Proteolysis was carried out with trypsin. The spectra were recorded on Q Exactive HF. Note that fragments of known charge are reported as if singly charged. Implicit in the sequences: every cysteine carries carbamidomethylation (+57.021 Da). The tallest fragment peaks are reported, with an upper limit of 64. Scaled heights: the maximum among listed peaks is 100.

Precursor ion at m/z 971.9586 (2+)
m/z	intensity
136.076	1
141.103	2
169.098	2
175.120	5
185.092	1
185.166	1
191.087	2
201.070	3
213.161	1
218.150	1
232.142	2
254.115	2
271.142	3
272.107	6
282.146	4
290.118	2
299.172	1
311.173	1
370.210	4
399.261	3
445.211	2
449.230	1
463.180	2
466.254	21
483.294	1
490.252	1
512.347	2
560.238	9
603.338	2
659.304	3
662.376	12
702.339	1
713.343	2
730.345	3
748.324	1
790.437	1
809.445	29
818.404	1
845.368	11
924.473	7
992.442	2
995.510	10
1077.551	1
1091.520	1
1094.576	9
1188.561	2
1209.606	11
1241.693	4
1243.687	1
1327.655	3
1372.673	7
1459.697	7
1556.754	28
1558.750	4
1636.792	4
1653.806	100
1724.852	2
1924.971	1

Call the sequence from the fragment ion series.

Precursor m/z 971.9586 at 2+ works out to 1941.903 Da neutral mass.

We read the y series from the C-terminus, starting from water plus a proton (19.018):
y1 175.120: +156.102 = R
y2 232.142: +57.022 = G
y4 466.254: +234.112 = a gap that fits A + Y, or F + S, or H + P (order open)
y6 662.376: +196.122 = a gap that fits P + V (order open)
y7 809.445: +147.069 = F
y8 924.473: +115.028 = D
y9 995.510: +71.037 = A
y10 1094.576: +99.066 = V
y11 1209.606: +115.030 = D
y12 1372.673: +163.067 = Y
y13 1459.697: +87.024 = S
y14 1556.754: +97.057 = P
y15 1653.806: +97.052 = P
y16 1724.852: +71.046 = A
Subtract the last y ion from the whole peptide (MH+): 218.06 = a gap that fits A + M(+15.99), or M + S (order open)

Sequence with mass gaps: [218.06 Da]APPSYDVADF[196.122 Da][234.112 Da]GR.

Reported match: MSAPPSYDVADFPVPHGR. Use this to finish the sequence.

The gap of 218.06 is MS, calculated 218.073.
The gap of 196.122 is PV, calculated 196.121.
The gap of 234.112 is PH, calculated 234.112.
Whole peptide: calculated 1941.904 Da, measured 1941.903.

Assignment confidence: confident, 99%
Assigned peaks:
* 1653.806 = y15+
* 809.445 = y7+
* 1556.754 = y14+
* 466.254 = y4+
* 662.376 = y6+
* 1209.606 = y11+
* 995.510 = y9+
* 1094.576 = y10+
* 560.238 = PPSYD internal
* 1459.697 = y13+
* 1372.673 = y12+
* 924.473 = y8+
* 272.107 = b3-H2O+
* 175.120 = y1+
* 282.146 = PPS internal
* 1636.792 = y15-NH3+
* 659.304 = PPSYDV internal
* 201.070 = b2-H2O+
* 169.098 = AP internal
* 141.103 = AP-CO internal
* 191.087 = a2+
* 232.142 = y2+
* 290.118 = b3+
* 1724.852 = y16+
* 445.211 = PPSY internal
* 449.230 = y4-NH3+
* 136.076 = imm Y
* 818.404 = y15-H2O++
* 185.092 = PS internal
* 1077.551 = y10-NH3+